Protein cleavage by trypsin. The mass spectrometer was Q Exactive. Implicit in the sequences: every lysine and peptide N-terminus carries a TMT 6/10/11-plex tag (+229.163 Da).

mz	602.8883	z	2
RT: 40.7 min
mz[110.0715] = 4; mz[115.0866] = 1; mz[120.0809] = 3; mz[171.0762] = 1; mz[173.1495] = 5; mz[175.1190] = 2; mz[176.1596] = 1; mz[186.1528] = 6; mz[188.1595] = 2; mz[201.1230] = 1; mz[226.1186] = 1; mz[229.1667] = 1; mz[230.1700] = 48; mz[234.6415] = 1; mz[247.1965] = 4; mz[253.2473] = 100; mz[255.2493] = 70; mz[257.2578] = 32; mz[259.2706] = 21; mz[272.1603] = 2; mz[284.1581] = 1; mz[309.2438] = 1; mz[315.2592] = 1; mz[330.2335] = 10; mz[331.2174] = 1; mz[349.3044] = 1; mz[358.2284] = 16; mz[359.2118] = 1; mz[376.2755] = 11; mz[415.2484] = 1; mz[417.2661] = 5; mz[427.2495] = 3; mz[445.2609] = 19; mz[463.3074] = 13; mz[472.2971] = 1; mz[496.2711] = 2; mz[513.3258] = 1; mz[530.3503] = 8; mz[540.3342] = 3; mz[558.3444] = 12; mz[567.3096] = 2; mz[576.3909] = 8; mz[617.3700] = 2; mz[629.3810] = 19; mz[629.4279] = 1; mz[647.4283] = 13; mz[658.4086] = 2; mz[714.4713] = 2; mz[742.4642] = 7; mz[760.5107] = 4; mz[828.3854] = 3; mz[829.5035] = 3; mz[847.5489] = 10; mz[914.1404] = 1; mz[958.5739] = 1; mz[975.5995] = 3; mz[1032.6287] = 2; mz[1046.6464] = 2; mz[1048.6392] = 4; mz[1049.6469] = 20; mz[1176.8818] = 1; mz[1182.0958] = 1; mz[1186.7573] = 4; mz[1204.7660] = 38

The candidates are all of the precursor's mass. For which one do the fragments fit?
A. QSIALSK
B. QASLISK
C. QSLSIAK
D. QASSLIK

A
In terms of matched b and y ions, the counts are 12 for A, 8 for B, 8 for C and 4 for D.

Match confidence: 99%
Fragment ions: 376.2755 y1; 463.3074 y2; 576.3909 y3; 647.4283 y4; 760.5107 y5; 847.5489 y6; 358.2284 b1; 445.2609 b2; 558.3444 b3; 629.3810 b4; 742.4642 b5; 829.5035 b6; 427.2495 b2-H2O; 540.3342 b3-H2O; 330.2335 a1; 417.2661 a2; 530.3503 a3; 714.4713 a5; 1204.7660 precursor; 272.1603 internal SIA; 230.1700 whole tag